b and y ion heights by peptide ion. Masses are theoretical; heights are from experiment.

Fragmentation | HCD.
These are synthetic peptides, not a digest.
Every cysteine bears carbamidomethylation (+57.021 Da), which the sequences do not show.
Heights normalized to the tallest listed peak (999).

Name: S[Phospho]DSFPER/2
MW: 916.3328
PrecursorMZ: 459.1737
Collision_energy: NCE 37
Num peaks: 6
175.119 340 y1
283.033 20 b2
304.162 60 y2
401.214 999 y3
548.283 170 y4
635.315 80 y5

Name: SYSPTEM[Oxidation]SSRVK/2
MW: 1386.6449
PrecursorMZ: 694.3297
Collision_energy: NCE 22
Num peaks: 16
147.113 78 y1
246.181 39 y2
251.103 215 b2
338.135 157 b3
477.240 39 y8(2+)
525.766 960 y9(2+)
569.282 999 y10(2+)
576.346 39 y5
650.814 39 y11(2+)
665.278 59 b6
723.382 98 y6
852.424 59 y7
1050.525 235 y9
1137.557 98 y10
1142.478 39 b10
1241.547 78 b11

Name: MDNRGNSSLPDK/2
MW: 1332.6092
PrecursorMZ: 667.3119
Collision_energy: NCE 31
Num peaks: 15
147.113 190 y1
262.140 120 y2
359.193 999 y3
431.677 20 b8(2+)
472.277 50 y4
517.219 20 b4
544.278 490 y10(2+)
601.792 20 y11(2+)
646.341 20 y6
688.283 20 b6
775.315 30 b7
817.405 20 y8
862.347 170 b8
975.431 779 b9
1187.511 130 b11

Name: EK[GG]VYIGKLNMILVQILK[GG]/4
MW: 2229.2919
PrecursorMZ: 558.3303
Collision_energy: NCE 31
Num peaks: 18
261.156 999 y1
372.188 80 b2
374.240 729 y2
468.595 80 b11(3+)
471.256 120 b3
487.324 230 y3
580.327 160 b9(2+)
615.382 100 y4
634.320 50 b4
645.847 450 b10(2+)
702.389 480 b11(2+)
714.451 50 y5
747.404 170 b5
758.931 470 b12(2+)
808.466 200 b13(2+)
827.535 80 y6
872.495 120 b14(2+)
1045.604 50 b8

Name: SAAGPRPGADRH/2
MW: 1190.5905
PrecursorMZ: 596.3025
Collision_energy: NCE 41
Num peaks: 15
156.077 789 y1
159.076 879 b2
230.114 220 b3
287.135 70 b4
312.178 410 y2
326.662 40 y6(2+)
404.712 220 y7(2+)
517.268 40 y10(2+)
518.768 410 b11(2+)
540.289 220 b6
555.263 50 y5
652.316 669 y6
765.400 210 b9
808.417 470 y7
880.427 999 b10

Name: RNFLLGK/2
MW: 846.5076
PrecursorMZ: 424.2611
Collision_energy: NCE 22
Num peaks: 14
147.113 350 y1
204.134 809 y2
266.156 30 b4(2+)
271.151 30 b2
317.218 220 y3
322.698 30 b5(2+)
351.208 10 b6(2+)
418.220 160 b3
430.302 30 y4
531.304 509 b4
577.371 10 y5
644.388 999 b5
691.414 10 y6
701.409 659 b6

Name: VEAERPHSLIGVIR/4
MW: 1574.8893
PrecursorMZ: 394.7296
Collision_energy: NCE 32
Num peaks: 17
175.119 250 y1
229.118 190 b2
288.203 300 y2
300.155 20 b3
387.271 100 y3
410.209 180 b7(2+)
444.293 999 y4
453.725 280 b8(2+)
510.267 40 b9(2+)
557.377 280 y5
585.299 30 b5
638.878 30 y11(2+)
670.461 60 y6
674.396 30 y12(2+)
757.493 50 y7
819.411 30 b7
906.443 30 b8

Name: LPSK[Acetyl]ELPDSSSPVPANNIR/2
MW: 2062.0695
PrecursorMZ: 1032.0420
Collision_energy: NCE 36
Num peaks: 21
175.119 80 y1
211.144 70 b2
288.203 30 y2
298.176 30 b3
402.246 30 y3
468.282 110 b4
516.289 30 y4
587.326 30 y5
597.324 360 b5
684.379 430 y6
710.408 80 b6
783.447 20 y7
880.500 260 y8
967.532 130 y9
1054.564 100 y10
1141.596 470 y11
1256.623 90 y12
1353.676 999 y13
1466.760 160 y14
1595.802 90 y15
1852.940 30 y17

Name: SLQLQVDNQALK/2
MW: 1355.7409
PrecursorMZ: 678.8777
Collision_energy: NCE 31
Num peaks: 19
147.113 220 y1
201.123 579 b2
260.197 140 y2
329.182 999 b3
331.234 160 y3
442.266 270 b4
458.248 20 y8(2+)
459.293 120 y4
514.790 20 y9(2+)
570.325 230 b5
573.336 330 y5
578.820 30 y10(2+)
669.393 30 b6
688.362 749 y6
787.431 969 y7
898.463 380 b8
915.489 849 y8
1028.573 909 y9
1156.632 170 y10

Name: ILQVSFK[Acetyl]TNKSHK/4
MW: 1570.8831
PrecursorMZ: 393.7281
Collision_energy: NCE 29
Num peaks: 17
147.113 529 y1
227.175 420 b2
284.172 180 y2
307.174 50 y5(2+)
355.234 839 b3
357.698 50 y6(2+)
371.204 240 y3
442.751 589 y7(2+)
454.302 200 b4
499.299 80 y4
516.285 999 y8(2+)
541.334 80 b5
559.801 709 y9(2+)
609.336 270 y10(2+)
613.342 210 y5
714.389 689 y6
884.495 220 y7

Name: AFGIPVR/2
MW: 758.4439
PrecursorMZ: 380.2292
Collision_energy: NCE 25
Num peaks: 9
175.119 50 y1
219.113 180 b2
276.134 180 b3
344.711 50 y6(2+)
371.240 549 y3
389.218 20 b4
484.324 40 y4
541.346 999 y5
688.414 40 y6

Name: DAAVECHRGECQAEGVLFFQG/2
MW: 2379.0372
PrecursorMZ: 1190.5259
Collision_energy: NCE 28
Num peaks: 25
187.071 20 b2
204.098 70 y2
258.108 50 b3
351.166 100 y3
498.235 30 y4
611.319 70 y5
707.285 40 b12(2+)
742.804 40 b13(2+)
767.409 40 y7
783.309 30 b7
807.325 110 b14(2+)
835.836 300 b15(2+)
885.370 659 b16(2+)
896.451 30 y8
939.410 50 b8
941.912 999 b17(2+)
947.920 40 y16(2+)
1012.441 50 y17(2+)
1015.446 609 b18(2+)
1061.975 40 y18(2+)
1088.981 340 b19(2+)
1097.494 100 y19(2+)
1125.474 30 b10
1133.012 90 y20(2+)
1153.010 340 b20(2+)

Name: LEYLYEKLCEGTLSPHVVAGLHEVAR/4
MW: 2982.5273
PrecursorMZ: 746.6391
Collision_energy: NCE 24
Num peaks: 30
243.134 758 b2
306.167 69 y5(2+)
406.197 344 b3
428.911 103 y12(3+)
457.921 34 y13(3+)
474.267 34 y4
519.281 103 b4
594.336 69 y11(2+)
611.326 34 y5
642.862 276 y12(2+)
645.317 69 b16(3+)
682.345 138 b5
686.378 586 y13(2+)
725.056 138 y20(3+)
768.071 172 y21(3+)
781.432 69 y7
793.444 69 y15(2+)
821.955 172 y16(2+)
822.425 723 y22(3+)
837.430 34 b22(3+)
852.469 69 y8
860.120 413 y23(3+)
886.476 103 y17(2+)
914.474 999 y24(3+)
939.482 69 b7
951.537 103 y9
957.488 207 y25(3+)
966.491 103 y18(2+)
967.472 69 b16(2+)
1023.033 69 y19(2+)

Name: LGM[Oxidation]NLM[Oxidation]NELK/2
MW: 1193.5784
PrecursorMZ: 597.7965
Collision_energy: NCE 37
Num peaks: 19
147.113 969 y1
171.113 599 b2
260.197 939 y2
318.148 340 b3
382.205 20 y6(2+)
389.239 220 y3
432.191 210 b4
439.226 30 y7(2+)
503.282 739 y4
512.744 30 y8(2+)
541.254 20 y9(2+)
545.275 110 b5
650.318 999 y5
692.311 40 b6
763.402 490 y6
877.445 719 y7
935.396 20 b8
1024.480 40 y8
1081.502 190 y9